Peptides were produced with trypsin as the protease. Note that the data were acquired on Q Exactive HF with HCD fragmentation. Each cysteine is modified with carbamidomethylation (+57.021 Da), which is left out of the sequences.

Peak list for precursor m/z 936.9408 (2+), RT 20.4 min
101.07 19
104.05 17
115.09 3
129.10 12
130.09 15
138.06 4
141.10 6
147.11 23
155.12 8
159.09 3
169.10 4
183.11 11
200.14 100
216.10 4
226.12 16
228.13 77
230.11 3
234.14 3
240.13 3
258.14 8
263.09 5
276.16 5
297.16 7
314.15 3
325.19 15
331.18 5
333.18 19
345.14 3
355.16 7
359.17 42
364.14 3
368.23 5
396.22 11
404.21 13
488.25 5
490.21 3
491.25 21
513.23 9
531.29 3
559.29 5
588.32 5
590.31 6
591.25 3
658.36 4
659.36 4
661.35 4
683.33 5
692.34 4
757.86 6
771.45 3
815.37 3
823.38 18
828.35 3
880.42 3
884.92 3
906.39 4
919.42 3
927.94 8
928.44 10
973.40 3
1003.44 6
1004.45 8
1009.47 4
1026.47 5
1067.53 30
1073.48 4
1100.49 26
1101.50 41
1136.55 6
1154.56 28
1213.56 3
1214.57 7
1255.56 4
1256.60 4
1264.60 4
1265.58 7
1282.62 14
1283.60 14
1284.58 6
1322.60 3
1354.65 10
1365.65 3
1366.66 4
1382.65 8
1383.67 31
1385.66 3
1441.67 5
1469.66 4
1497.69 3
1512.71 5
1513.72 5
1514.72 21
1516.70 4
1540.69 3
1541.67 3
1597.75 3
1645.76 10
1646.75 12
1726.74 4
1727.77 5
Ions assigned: -
Ranked matches: unidentified